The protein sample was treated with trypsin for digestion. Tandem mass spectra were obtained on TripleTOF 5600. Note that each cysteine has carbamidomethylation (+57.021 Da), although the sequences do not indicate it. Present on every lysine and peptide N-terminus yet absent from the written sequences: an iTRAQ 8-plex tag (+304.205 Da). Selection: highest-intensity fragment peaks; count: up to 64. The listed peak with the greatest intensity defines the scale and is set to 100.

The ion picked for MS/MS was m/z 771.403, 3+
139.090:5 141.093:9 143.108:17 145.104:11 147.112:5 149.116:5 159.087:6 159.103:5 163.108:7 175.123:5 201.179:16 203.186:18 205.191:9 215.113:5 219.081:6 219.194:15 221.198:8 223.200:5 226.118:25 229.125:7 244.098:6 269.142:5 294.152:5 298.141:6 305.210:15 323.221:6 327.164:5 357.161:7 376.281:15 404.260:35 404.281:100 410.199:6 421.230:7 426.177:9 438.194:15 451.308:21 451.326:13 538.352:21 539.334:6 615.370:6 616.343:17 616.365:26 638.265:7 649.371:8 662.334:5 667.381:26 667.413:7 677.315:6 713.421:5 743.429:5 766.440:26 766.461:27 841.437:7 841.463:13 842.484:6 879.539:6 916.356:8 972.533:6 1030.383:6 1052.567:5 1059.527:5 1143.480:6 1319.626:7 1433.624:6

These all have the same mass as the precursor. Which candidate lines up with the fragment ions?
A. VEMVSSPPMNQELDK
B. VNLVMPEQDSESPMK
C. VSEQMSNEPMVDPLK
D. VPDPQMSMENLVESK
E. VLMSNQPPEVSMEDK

Result: D, VPDPQMSMENLVESK.

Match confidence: 99%
Ion assignments: 305.210 is intact tag, 357.161 is internal PQM, 376.281 is a1, 404.281 is b1, 451.326 is y1, 538.352 is y2, 616.365 is b3, 649.371 is y3-H2O, 662.334 is y9-NH3++, 667.381 is y3, 713.421 is b4, 766.461 is y4, 841.463 is b5, 879.539 is y5, 1059.527 is b7, 1319.626 is b9